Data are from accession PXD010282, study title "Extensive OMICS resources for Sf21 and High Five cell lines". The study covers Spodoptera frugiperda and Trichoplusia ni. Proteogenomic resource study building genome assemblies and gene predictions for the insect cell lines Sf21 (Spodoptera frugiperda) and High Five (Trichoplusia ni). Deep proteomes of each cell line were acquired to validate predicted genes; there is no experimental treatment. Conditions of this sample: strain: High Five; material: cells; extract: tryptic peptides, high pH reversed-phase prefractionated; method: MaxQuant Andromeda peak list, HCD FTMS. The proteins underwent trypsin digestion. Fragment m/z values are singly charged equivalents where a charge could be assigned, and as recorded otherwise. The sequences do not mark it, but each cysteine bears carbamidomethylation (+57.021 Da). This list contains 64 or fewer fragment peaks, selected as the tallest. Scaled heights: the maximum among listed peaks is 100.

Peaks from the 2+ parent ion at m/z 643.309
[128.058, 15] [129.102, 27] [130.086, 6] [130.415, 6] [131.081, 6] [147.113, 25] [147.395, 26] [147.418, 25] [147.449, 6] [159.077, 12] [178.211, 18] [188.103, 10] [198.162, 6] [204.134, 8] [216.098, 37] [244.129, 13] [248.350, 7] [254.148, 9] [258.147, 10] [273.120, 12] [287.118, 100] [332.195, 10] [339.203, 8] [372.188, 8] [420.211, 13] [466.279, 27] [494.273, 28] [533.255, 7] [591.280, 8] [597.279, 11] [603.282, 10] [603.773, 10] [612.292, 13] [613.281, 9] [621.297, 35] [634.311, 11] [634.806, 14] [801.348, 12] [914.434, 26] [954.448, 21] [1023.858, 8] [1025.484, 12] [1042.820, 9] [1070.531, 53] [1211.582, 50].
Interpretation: NTGVLFANDANK with a sodium ion in place of a proton (+21.982 Da); the site is not settled
Conf.: very likely, 90%
Species: Trichoplusia ni
Peak annotations:
129.102,y1-H2O
130.086,y1-NH3
147.113,y1
188.103,a2
216.098,b2
244.129,y2-NH3
258.147,int. TGV
273.120,b3
332.195,y3
372.188,b4
634.311,parent-H2O++
634.806,parent-NH3++
801.348,y7
914.434,y8
954.448,b9
1025.484,b10
1070.531,y10